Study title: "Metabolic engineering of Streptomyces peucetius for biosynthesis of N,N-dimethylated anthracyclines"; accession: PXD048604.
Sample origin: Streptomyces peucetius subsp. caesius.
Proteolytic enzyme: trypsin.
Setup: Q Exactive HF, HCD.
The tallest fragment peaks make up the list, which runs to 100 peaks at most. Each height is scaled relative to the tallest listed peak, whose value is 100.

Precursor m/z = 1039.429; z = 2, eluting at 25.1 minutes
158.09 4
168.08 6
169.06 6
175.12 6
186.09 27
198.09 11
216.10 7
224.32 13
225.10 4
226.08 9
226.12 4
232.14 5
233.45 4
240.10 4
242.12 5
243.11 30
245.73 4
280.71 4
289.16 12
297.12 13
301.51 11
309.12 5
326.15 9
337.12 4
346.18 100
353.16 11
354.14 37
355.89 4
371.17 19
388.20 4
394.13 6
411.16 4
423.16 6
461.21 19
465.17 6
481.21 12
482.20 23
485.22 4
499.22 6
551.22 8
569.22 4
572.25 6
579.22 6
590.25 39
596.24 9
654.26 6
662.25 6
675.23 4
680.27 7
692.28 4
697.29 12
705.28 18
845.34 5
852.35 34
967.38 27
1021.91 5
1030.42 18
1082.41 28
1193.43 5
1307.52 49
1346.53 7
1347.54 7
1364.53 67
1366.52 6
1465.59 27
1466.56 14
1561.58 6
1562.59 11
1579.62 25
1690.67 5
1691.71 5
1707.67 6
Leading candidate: QGGQQNTGPQDDFDEDGGGR, probability 99%
Molecular formula: C81H120N28O37; Monoisotopic mass: 2076.8369 Da; Source protein: Transcription termination factor Rho (rho, A0ABY6IBZ3); Species: Streptomyces peucetius; Residues the ladder does not order: Q1-G2, P9-Q10
Peak labels:
158.09,a2
168.08,b2-18
169.06,b2-17
175.12,y1
186.09,b2
198.09,internal NT-18
216.10,internal NT
225.10,b3-18
226.08,b3-17
226.12,internal PQ
232.14,y2
243.11,b3
289.16,y3
346.18,y4
353.16,b4-18
354.14,b4-17
371.17,b4
461.21,y5
481.21,b5-18
482.20,b5-17
499.22,b5
572.25,y6-18
590.25,y6
596.24,b6-17
654.26,y12^2
697.29,b7-17
705.28,y7
845.34,y16-18^2
852.35,y8
967.38,y9
1030.42,parent-18^2
1082.41,y10
1193.43,y11-17
1307.52,y12
1346.53,y13-18
1347.54,y13-18 13C
1364.53,y13
1465.59,y14
1562.59,y15-17
1579.62,y15
1690.67,y16-17
1707.67,y16